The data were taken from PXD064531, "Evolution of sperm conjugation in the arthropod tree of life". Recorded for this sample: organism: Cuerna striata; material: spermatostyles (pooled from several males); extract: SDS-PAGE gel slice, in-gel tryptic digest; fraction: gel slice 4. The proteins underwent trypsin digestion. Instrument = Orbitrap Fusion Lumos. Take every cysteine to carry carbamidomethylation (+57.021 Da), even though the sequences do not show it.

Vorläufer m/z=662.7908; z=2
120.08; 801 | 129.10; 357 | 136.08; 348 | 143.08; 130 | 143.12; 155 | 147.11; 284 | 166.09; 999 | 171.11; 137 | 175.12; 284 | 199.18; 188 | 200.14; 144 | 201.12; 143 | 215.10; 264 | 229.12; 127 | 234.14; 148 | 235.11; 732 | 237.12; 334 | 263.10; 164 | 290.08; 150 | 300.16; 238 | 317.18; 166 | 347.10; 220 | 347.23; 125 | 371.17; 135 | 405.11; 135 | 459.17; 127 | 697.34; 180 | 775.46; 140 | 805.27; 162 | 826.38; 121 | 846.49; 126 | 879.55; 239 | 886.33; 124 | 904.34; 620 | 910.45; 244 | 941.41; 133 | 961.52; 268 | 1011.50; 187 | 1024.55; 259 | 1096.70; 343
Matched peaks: y1 166.09, b8 904.34, y2 237.12, b2 215.10, internal-EGI 300.16, internal-CEG 347.10, internal-DEC 405.11, internal-DVDE 459.17, b8-H2O 886.33
Rank 1: VDVDECEGIAAF [more likely than not]